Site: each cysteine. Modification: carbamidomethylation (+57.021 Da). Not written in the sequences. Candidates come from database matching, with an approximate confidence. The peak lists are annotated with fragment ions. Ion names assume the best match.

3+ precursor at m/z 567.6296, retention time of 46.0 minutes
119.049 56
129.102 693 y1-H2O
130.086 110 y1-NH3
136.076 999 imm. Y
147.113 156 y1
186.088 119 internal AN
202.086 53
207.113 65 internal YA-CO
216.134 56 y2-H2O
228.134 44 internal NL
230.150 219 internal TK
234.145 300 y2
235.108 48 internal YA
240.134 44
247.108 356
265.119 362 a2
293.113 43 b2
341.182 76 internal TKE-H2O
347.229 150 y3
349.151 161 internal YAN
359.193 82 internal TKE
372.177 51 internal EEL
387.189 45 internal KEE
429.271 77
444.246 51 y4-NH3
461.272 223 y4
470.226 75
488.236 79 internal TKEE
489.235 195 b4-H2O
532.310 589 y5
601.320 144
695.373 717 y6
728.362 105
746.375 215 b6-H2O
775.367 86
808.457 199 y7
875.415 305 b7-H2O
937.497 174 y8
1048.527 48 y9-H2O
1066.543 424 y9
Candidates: {"EYITKEELYANLSK": 0.99}
PTMs: none | Mass error: +0.1 ppm | Cleavages seen: 10 of 13 | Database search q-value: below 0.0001 | Protein: Spectrin alpha chain (A0A5K4F8H0) | Protein positions: 2363-2376 | Protein's organism: Schistosoma mansoni | Observed mass: 1699.867 Da | Order taken from the database: E1-Y2, I3-K5

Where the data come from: The sample was obtained from Schistosoma mansoni. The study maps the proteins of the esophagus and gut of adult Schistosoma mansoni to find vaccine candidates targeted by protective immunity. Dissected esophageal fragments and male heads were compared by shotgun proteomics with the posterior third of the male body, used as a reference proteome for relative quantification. Recorded for this sample: material: esophageal fragment; time: adult, 45 days after mouse infection. Proteins were subjected to digestion with trypsin.